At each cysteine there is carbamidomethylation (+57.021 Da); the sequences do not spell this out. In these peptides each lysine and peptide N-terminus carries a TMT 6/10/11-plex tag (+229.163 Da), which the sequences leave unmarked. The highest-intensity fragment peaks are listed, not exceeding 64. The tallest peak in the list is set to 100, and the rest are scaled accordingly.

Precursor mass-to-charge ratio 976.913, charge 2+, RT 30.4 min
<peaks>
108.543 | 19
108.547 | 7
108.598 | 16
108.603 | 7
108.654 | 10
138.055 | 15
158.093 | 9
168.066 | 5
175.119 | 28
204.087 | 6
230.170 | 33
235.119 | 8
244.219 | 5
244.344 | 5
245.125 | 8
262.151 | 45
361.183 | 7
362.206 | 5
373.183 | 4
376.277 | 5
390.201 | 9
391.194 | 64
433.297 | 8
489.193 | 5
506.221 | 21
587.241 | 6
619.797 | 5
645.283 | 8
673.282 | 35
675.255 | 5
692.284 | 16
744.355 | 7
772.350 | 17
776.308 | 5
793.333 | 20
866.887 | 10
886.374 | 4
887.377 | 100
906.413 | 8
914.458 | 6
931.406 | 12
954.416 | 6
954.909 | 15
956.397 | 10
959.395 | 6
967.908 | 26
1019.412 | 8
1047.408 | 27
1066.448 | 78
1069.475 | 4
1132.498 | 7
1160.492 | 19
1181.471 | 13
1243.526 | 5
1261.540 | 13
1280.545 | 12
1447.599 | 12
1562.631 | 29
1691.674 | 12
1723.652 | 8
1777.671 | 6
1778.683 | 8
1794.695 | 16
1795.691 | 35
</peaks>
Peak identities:
* 887.377 = b6
* 1066.448 = y9
* 391.194 = y3
* 262.151 = y2
* 673.282 = b4
* 230.170 = intact tag
* 1562.631 = b12
* 175.119 = y1
* 1047.408 = b7
* 967.908 = p-H2O^2
* 506.221 = y4
* 793.333 = y7
* 1160.492 = b8
* 772.350 = b5
* 692.284 = y6
* 1181.471 = y10
* 1261.540 = b9
* 1691.674 = b13
* 1280.545 = y11
* 1447.599 = b11
* 390.201 = b1
* 158.093 = y1-NH3
* 906.413 = y8
* 1019.412 = a7
* 245.125 = y2-NH3
* 645.283 = a4
* 1132.498 = a8
* 744.355 = a5
* 776.308 = y7-NH3
* 675.255 = y6-NH3
* 362.206 = a1
* 489.193 = y4-NH3
* 1243.526 = b9-H2O
* 373.183 = y3-H2O
Leading candidate: CN(-nh3)GEVDCITGEDESR - 70%
Measured neutral mass: 1951.811 Da

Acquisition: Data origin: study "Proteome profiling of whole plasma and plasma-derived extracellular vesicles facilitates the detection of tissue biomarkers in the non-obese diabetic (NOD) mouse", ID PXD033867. The sample was taken from Mus musculus. Experimental condition: strain: NOD; fraction: HiRIEF fraction 02. Enzyme: trypsin. The instrument in this experiment was Q Exactive HF; ions were fragmented by HCD.